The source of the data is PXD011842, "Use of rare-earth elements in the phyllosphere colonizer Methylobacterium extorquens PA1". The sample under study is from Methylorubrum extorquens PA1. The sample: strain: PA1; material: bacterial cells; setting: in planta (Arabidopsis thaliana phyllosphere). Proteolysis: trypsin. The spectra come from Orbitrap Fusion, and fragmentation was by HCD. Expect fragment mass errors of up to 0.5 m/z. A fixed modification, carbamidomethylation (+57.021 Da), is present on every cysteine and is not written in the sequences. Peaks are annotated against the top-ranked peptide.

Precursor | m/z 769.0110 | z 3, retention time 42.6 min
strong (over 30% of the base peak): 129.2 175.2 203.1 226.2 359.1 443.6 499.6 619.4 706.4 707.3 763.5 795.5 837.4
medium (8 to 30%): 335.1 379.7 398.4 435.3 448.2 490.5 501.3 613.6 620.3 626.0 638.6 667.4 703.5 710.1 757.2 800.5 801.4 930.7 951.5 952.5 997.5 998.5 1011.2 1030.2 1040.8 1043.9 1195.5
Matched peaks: 175.2 [y1], 203.1 [b2], 335.1 [y2], 435.3 [b8^2], 448.2 [y3], 499.6 [b9^2], 613.6 [b11^2], 619.4 [y5], 620.3 [y5 iso1], 706.4 [y6], 707.3 [y6 iso1], 800.5 [b14^2], 837.4 [y7], 930.7 [y16-H2O^2], 951.5 [y8], 997.5 [b9], 1195.5 [y10]
Putative peptide: DSPKPTDQQIDENMSGNICR (99%)
Molecular formula: C91H149N29O37S2
Calculated monoisotopic mass: 2304.0111 Da
Cleavages seen: 12 of 19
Precursor neutral mass: 2304.011 Da
Order not shown by the fragments: D1-S2, P3-Q8, G16-N17